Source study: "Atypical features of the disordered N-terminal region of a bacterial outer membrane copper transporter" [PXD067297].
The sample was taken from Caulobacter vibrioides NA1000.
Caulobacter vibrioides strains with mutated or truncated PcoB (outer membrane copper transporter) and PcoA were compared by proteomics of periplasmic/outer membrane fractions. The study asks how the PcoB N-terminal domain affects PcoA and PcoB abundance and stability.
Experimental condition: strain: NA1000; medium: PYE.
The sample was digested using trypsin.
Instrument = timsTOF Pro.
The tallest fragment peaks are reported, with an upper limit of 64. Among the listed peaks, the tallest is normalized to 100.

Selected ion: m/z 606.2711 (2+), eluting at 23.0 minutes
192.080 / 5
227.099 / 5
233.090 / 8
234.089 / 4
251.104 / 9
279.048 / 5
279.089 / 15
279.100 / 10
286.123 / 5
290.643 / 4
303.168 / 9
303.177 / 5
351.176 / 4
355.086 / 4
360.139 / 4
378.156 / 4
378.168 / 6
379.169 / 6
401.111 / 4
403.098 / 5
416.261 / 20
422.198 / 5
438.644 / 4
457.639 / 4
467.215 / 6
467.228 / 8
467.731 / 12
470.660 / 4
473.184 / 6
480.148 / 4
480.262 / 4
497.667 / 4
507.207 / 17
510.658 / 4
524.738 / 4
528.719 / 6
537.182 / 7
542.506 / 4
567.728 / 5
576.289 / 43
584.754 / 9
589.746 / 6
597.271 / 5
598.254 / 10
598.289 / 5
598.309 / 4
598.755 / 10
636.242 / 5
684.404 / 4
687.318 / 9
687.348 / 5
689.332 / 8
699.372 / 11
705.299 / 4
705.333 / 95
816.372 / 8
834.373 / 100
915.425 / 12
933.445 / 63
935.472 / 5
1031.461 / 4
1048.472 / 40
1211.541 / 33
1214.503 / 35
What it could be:
1. YDVEEC(+57.02)IQR (high)
Modified residues: carbamidomethylation on C6
Calculated monoisotopic mass: 1210.5288 Da
Mass error: -1.0 ppm
Bonds covered: 7 of 8
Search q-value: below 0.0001
Residues whose order the peaks leave open: Q8-R9
Fragment annotation: 251.104 = a2, 279.100 = b2, 303.177 = y2, 378.168 = b3, 416.261 = y3, 467.228 = y7++, 473.184 = DVEE internal, 507.207 = b4, 524.738 = y8++, 576.289 = y4, 597.271 = p-H2O++, 636.242 = b5, 687.318 = y5-H2O, 705.333 = y5, 816.372 = y6-H2O, 834.373 = y6, 915.425 = y7-H2O, 933.445 = y7, 1048.472 = y8, 1211.541 = p